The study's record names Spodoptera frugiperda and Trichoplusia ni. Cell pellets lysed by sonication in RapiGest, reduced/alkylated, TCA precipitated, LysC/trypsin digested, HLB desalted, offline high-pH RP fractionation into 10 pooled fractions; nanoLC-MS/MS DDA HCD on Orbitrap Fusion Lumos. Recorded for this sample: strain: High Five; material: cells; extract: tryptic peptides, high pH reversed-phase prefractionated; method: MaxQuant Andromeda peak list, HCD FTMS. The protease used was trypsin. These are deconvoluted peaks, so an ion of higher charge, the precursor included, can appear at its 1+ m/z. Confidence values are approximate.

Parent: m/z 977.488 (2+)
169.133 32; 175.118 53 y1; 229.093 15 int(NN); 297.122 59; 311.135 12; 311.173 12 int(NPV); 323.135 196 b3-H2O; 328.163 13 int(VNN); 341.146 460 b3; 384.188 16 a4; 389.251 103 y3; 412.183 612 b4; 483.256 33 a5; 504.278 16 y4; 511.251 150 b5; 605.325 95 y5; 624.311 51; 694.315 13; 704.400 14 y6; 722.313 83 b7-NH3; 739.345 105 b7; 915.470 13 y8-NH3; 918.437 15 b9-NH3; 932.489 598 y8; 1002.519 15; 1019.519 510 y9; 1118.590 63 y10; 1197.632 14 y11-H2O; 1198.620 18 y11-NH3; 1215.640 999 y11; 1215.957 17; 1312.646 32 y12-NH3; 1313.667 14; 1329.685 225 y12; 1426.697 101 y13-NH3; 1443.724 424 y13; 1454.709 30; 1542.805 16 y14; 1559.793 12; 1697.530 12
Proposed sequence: [Gln->pyro-Glu]-QTQAVNNPVSPMVTDTIR
Estimated confidence: secure
Runners-up: none in contention
PTMs: cyclisation to pyroglutamate on the N-terminus
Molecular formula: C82H136N24O29S
Matched intensity: 95%
Source protein: Microtubule-associated protein Jupiter isoform X1 (LOC113499691, A0A7E5W739)
Precursor neutral mass: 1952.961 Da
Residues the ladder does not order: Q1-Q3, P11-M12, T16-I17